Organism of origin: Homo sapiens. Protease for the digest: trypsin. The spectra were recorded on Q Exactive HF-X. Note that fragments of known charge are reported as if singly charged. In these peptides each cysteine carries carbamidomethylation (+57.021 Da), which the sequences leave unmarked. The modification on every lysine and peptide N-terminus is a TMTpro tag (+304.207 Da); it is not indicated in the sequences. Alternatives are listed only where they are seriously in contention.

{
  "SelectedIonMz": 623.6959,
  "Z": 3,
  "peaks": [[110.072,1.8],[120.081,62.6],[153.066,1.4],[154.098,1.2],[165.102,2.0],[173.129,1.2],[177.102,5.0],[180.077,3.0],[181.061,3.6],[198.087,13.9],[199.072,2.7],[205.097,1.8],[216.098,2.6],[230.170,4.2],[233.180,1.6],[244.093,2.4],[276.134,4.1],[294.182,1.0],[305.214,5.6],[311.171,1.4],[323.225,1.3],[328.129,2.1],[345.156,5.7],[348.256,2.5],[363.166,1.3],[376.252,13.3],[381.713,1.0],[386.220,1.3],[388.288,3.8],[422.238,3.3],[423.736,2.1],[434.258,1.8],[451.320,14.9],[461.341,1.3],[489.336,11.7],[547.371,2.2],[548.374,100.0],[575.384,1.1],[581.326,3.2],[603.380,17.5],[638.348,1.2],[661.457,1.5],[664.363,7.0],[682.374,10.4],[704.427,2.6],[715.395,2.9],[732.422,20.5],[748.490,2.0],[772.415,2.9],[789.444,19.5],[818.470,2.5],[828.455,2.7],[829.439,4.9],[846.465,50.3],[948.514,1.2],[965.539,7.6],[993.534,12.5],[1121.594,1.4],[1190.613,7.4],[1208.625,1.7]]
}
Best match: ALNEGGFQSIPK
Confidence: 0.99
Molecular formula: C72[13C]14H139N17[15N]4O24
Monoisotopic mass: 1868.0653 Da
Precursor mass error: +0.3 ppm
Matched intensity: 86%
Bond coverage: 11 of 11
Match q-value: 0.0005
From protein: Electron transfer flavoprotein-ubiquinone oxidoreductase, mitochondrial (ETFDH, Q16134)
Precursor neutral mass: 1868.066 Da
Annotation:
120.081: imm F
177.102: internal-GF-CO
198.087: internal-QS-H2O
205.097: internal-GF
216.098: internal-QS
244.093: internal-NE
276.134: internal-FQ
305.214: tag ion
345.156: internal-FQS-H2O
348.256: a1
363.166: internal-FQS
376.252: b1
451.320: y1
461.341: a2
489.336: b2
548.374: y2
575.384: a3
603.380: b3
661.457: y3
704.427: a4
715.395: b4-NH3
732.422: b4
748.490: y4
772.415: b5-NH3
789.444: b5
818.470: a6
828.455: b6-H2O
829.439: b6-NH3
846.465: b6
965.539: a7
993.534: b7
1121.594: b8
1190.613: b9-H2O
1208.625: b9